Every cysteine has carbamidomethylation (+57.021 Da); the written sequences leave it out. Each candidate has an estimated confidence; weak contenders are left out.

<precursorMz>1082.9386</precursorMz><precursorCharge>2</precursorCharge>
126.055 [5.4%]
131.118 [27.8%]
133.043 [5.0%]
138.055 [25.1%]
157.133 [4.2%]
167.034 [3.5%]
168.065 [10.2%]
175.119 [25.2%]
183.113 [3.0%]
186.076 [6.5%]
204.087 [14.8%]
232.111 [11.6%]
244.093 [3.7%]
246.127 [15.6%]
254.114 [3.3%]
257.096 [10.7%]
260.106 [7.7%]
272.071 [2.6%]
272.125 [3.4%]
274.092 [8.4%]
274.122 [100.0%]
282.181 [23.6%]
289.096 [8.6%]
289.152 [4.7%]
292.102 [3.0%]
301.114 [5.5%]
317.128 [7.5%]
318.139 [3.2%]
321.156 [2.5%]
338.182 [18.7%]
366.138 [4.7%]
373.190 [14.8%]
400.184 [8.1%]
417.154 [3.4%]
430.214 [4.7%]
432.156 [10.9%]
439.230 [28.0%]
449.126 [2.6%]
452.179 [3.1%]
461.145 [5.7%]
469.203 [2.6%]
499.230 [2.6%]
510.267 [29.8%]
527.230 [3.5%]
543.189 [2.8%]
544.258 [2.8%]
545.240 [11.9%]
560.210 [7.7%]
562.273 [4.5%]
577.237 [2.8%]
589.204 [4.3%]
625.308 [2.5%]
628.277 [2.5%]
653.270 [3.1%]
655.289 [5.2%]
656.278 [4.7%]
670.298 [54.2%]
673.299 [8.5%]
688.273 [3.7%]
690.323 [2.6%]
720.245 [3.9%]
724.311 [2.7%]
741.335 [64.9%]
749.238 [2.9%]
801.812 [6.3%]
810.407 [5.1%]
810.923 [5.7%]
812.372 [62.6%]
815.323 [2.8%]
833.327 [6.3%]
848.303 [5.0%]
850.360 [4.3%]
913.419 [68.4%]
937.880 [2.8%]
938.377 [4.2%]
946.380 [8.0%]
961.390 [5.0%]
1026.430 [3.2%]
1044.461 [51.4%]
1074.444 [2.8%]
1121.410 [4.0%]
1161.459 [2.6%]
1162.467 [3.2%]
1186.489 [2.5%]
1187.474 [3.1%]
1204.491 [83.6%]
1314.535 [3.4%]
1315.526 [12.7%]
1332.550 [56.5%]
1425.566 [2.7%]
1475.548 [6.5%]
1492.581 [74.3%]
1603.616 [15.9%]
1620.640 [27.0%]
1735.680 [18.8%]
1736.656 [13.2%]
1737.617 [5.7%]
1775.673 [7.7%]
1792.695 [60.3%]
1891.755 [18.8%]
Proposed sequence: LCVGDQCQCMTAACATYR - very strong
Intensity explained: 80% | Bond coverage: 16 of 17 | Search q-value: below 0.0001 | Order not fixed by the main ion series: L1-C2
Assigned peaks: [(274.122, "b2"), (1204.491, "y10"), (1492.581, "y12"), (913.419, "y8"), (741.335, "y6"), (812.372, "y7"), (1792.695, "y15"), (1332.550, "y11"), (670.298, "y5"), (1044.461, "y9"), (510.267, "y4"), (439.230, "y3"), (1620.640, "y13"), (175.119, "y1"), (1891.755, "y16"), (1735.680, "y14"), (338.182, "y2"), (1603.616, "y13-NH3"), (246.127, "a2"), (373.190, "b3"), (1315.526, "y11-NH3"), (545.240, "b5"), (232.111, "internal CV-CO"), (432.156, "internal CVGD"), (289.096, "internal QC"), (673.299, "b6"), (400.184, "internal VGDQ"), (946.380, "y16++"), (1775.673, "y15-NH3"), (260.106, "internal CV"), (317.128, "internal CVG"), (1475.548, "y12-NH3"), (801.812, "y13-H2O++"), (833.327, "b7"), (461.145, "internal GDQC"), (301.114, "internal GDQ"), (655.289, "b6-H2O"), (133.043, "immonium C(cam)"), (961.390, "b8"), (656.278, "b6-NH3"), (430.214, "b4"), (1121.410, "b9"), (244.093, "internal DQ"), (527.230, "b5-H2O"), (417.154, "internal QCQ"), (1314.535, "y11-H2O"), (272.125, "internal VGD"), (653.270, "y5-NH3"), (1187.474, "y10-NH3"), (815.323, "b7-H2O"), (724.311, "y6-NH3"), (449.126, "internal CQC"), (1186.489, "y10-H2O"), (321.156, "y2-NH3")]

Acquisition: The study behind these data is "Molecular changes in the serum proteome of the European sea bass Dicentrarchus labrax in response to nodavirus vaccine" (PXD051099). Derived from Dicentrarchus labrax. Experimental condition: material: blood serum. The digest was prepared with trypsin. Instrument of acquisition: Orbitrap Exploris 480.